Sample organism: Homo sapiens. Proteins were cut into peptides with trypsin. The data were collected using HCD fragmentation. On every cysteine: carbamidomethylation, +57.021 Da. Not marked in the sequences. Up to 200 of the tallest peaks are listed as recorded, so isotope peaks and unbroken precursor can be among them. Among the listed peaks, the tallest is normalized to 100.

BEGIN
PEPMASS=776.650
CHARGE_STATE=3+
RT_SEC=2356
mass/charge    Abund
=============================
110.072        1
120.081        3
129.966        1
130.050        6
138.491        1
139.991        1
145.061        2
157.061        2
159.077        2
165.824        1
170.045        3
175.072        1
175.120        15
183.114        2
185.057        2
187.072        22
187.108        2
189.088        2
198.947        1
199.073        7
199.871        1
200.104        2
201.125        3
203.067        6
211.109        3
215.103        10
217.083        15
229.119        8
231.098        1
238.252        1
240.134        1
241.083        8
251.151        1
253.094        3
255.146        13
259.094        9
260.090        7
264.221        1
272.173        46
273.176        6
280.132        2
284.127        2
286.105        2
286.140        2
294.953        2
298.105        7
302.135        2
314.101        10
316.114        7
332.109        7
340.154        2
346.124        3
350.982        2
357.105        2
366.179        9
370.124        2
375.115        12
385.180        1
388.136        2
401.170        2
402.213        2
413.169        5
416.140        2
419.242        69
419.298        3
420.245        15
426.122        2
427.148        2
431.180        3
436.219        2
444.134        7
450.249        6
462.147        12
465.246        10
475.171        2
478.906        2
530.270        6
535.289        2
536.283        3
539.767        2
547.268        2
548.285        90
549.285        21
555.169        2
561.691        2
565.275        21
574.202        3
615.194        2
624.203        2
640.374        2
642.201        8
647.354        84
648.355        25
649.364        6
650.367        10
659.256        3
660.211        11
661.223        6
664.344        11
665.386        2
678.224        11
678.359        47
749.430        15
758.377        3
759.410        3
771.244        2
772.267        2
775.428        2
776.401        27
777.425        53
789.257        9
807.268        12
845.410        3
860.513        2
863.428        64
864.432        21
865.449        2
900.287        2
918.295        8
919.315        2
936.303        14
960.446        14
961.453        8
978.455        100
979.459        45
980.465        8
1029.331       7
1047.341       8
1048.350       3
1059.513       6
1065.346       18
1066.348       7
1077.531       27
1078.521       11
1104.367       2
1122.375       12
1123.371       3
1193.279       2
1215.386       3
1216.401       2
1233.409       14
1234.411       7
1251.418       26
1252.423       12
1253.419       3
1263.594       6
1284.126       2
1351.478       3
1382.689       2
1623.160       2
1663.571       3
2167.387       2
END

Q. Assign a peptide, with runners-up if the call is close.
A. SGDDSSEEEEGEVDSEVEFPR
Chance of being right: 0.99

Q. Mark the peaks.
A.
- immonium F, 120.08
- b2, 145.06
- internal-SS-18, 157.06
- internal-EG-28, 159.08
- internal-SS, 175.07
- y1, 175.12
- internal-DS-18, 185.06
- internal-EG, 187.07
- internal-VD-28, 187.11
- internal-SE-28, 189.09
- internal-SE-18, 199.07
- internal-EV-28, 201.13
- internal-DS, 203.07
- internal-EV-18, 211.11
- internal-VD, 215.10
- internal-SE, 217.08
- internal-EV, 229.12
- internal-EE-28, 231.10
- internal-EE-18, 241.08
- y2-17, 255.15
- internal-EE, 259.09
- b3, 260.09
- y2, 272.17
- y2 isotope, 273.18
- internal-VDS-18, 284.13
- internal-GEV, 286.14
- internal-EEG-18, 298.11
- internal-VDS, 302.14
- internal-DSE-18, 314.10
- internal-EEG, 316.11
- internal-DSE, 332.11
- internal-SEE, 346.12
- b4-18, 357.11
- internal-EEE-18, 370.12
- b4, 375.12
- internal-EEE, 388.14
- internal-GEVD, 401.17
- y3-17, 402.21
- y3, 419.24
- y3 isotope, 420.25
- internal-EVDS, 431.18
- b5-18, 444.13
- b5, 462.15
- internal-SEEE, 475.17
- y4-18, 530.27
- y4, 548.29
- y4 isotope, 549.29
- y5, 647.35
- y5 isotope, 648.36
- y5 2nd isotope, 649.36
- b7-18, 660.21
- b7, 678.22
- b8-18, 789.26
- b8, 807.27
- y7, 863.43
- y7 isotope, 864.43
- b9-18, 918.30
- b9, 936.30
- y8-18, 960.45
- y8-18 isotope, 961.45
- y8, 978.46
- y8 isotope, 979.46
- y8 2nd isotope, 980.47
- b10-18, 1047.34
- b10-18 isotope, 1048.35
- y9-18, 1059.51
- b10, 1065.35
- b10 isotope, 1066.35
- y9, 1077.53
- b11-18, 1104.37
- b11, 1122.38
- b11 isotope, 1123.37
- b12-18, 1233.41
- b12-18 isotope, 1234.41
- b12, 1251.42
- b12 isotope, 1252.42
- b12 2nd isotope, 1253.42
- y11, 1263.59
- b16-18, 1663.57

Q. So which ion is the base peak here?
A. m/z 978.455, ion y8, the last 8 residues (DSEVEFPR), charge 1+.

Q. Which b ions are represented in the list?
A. b2, b3, b4, b5, b7, b8, b9, b10, b11 and b12.

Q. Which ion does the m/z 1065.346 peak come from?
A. Peak at m/z 1065.346, assigned b10: the first 10 residues (SGDDSSEEEE), charge 1+.